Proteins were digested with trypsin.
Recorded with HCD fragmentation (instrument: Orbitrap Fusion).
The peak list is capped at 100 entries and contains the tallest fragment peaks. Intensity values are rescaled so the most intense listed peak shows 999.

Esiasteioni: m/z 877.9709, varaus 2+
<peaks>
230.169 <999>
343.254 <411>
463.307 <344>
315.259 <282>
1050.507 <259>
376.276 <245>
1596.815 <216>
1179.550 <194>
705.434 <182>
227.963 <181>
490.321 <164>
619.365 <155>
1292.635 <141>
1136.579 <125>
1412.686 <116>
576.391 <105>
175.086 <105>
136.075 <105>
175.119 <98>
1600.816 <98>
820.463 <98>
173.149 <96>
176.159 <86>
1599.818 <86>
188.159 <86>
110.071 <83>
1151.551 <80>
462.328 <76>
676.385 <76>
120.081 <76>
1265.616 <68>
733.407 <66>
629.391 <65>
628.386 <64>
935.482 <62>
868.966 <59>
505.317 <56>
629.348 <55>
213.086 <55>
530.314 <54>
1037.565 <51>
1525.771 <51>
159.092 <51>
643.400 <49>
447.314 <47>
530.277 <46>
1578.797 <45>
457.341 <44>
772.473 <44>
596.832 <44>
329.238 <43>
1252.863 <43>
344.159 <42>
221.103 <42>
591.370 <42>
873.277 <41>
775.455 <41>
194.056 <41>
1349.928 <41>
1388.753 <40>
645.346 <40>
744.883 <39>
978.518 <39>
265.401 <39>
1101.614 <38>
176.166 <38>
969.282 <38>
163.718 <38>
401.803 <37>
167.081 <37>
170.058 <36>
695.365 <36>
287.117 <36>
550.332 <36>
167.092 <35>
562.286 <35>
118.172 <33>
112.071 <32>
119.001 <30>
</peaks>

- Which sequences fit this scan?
  (+229.16)-LFEGGW(+15.99)DEISK(+229.16)
Confidence: 90%
Close rivals: none in contention

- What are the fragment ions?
  y1 = 376.276, y2 = 463.307, y3 = 576.391, y4 = 705.434, y5 = 820.463, y8 = 1136.579, y9 = 1265.616, y10 = 1412.686, b1 = 343.254, b2 = 490.321, b3 = 619.365, b4 = 676.385, b5 = 733.407, b6 = 935.482, b7 = 1050.507, b8 = 1179.550, b9 = 1292.635, a1 = 315.259, a2 = 462.328, a3 = 591.370, a8 = 1151.551, precursor-H2O^2 = 868.966, imm F = 120.081, imm W = 159.092, cleaved tag = 230.169

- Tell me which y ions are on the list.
  y1, y2, y3, y4, y5, y8, y9 and y10.

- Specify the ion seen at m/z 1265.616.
  m/z 1265.616 is y9: the last 9 residues (EGGWDEISK), charge 1+.

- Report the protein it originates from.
  Troponin T, skeletal muscle (up, P19351), residues 283 to 293; it is shared, with other genes numbering 1.

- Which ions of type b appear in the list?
  b1, b2, b3, b4, b5, b6, b7, b8 and b9.